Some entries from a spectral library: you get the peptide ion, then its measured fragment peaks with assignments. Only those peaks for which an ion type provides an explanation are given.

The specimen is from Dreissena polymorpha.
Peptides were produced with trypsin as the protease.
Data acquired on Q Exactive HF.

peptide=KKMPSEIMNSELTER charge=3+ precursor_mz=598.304
129.102 79 b2²⁺
158.092 5 y1-NH3
175.119 60 y1
187.144 53 internal-LT-CO
189.086 5 internal-SE-CO
199.072 5 internal-SE-H2O
215.139 29 internal-LT
217.081 17 internal-SE
231.098 6 internal-TE
246.089 7 internal-MN
257.196 6 b2
296.126 5 internal-PSE-H2O
314.134 18 internal-PSE
388.181 5 y3-NH3
388.237 16 b3
405.209 38 y3
427.218 23 internal-PSEI
501.266 5 y4-NH3
518.293 63 y4
629.323 7 y5-H2O
647.335 38 y5
701.368 30 b6
716.350 5 y6-H2O
734.366 55 y6
796.435 7 b7-H2O
814.454 27 b7
830.404 6 y7-H2O
831.383 33 y7-NH3
848.409 100 y7
962.420 23 y8-NH3
979.452 46 y8
Estimated confidence: 0.99